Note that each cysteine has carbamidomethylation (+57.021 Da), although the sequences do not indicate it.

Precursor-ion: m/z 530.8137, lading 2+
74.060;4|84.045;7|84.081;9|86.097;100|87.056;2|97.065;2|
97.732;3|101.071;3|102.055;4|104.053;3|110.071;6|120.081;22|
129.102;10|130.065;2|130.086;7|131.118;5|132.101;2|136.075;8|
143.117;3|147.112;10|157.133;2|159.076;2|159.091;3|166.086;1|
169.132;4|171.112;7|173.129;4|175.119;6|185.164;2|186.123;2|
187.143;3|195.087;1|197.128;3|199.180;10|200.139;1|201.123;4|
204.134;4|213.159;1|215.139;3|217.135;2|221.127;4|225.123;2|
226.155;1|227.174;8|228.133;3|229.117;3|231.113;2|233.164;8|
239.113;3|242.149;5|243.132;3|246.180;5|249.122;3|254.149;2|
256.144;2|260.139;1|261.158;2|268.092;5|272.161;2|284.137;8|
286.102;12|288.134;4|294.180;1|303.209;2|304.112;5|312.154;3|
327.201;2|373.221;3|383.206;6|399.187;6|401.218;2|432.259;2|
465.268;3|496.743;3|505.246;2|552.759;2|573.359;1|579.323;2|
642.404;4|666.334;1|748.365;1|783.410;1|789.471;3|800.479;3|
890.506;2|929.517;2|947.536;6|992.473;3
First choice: IGTFIPWVK
Match probability: 0.99
Theoretical neutral mass: 1059.6117 Da
From protein: Alpha-1-syntrophin (Snta1, Q61234)
Organism: Mus musculus
Peptide ends: one end was not made by the enzyme
Assigned peaks: y1 (147.112); y2 (246.180); y3 (432.259); y5 (642.404); y6 (789.471); y7 (890.506); y8 (947.536); b2 (171.112); b3 (272.161); y1-H2O (129.102); y1-NH3 (130.086); y8-H2O (929.517); y8-H2O++ (465.268); b3-H2O (254.149); b4-H2O (401.218); a2 (143.117); internal-GT (159.076); internal-TF-CO (221.127); internal-TF-H2O (231.113); internal-FI-CO (233.164); internal-TF (249.122); internal-PW-CO (256.144); internal-FI (261.158); internal-PW (284.137); internal-PWV (383.206); immonium T (74.060); immonium K-NH3 (84.081); immonium L/I (86.097); immonium F (120.081); immonium W (159.091)

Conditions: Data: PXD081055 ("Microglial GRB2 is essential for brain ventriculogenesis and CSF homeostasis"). The sample was taken from Mus musculus. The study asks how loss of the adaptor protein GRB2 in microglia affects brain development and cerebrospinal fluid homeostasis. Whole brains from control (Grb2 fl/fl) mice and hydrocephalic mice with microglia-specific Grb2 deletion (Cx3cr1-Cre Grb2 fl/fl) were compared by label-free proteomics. Sample conditions: material: whole brain; genotype: wild type (Grb2 fl/fl control). enzyme=trypsin. The spectra come from Q Exactive Plus, and fragmentation was by HCD.